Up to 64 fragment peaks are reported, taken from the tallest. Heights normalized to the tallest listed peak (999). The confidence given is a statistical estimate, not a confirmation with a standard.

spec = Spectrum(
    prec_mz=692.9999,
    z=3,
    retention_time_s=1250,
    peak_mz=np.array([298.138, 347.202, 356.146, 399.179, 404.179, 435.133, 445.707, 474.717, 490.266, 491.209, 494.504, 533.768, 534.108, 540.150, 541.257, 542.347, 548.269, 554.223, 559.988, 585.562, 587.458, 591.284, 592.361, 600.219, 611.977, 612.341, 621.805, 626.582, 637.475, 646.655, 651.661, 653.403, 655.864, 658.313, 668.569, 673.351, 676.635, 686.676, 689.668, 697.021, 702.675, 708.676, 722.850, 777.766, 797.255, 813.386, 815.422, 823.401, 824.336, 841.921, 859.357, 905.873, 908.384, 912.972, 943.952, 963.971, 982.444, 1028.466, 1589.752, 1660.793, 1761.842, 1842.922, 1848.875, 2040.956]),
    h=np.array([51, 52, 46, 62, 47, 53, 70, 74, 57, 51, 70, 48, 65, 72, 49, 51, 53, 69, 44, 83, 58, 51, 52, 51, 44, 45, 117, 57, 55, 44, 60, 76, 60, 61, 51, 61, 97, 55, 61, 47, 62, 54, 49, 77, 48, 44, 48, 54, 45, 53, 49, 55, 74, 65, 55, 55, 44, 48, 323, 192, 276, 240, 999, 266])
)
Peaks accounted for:
| m/z | ion |
|---|---|
| 621.805 | y10++ |
| 1589.752 | y13+ |
| 1660.793 | y14+ |
| 1761.842 | y15+ |
| 1848.875 | y16+ |
| 673.351 | y6-H2O+ |
| 298.138 | b3-H2O+ |
Top hit: DLSTAFAEHDWLNESTIK, probability 90%
Chemical formula: C92H137N23O32
Theoretical neutral mass: 2075.9800 Da
Matched intensity: 36%
Source protein: K(+)/H(+) antiporter 1 (KHA1, P40309)
Taxon: Saccharomyces cerevisiae
Precursor neutral mass: 2075.978 Da
Stretches of unproven order: D1-L2, F6-E8, H9-K18

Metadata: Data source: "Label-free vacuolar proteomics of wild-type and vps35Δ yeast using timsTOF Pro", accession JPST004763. Material from Saccharomyces cerevisiae was analysed. Sample conditions: strain: BY4741; material: isolated vacuoles; genotype: vps35 deletion; time: stationary phase. Protein cleavage by trypsin. What were the spectra measured on? timsTOF Pro.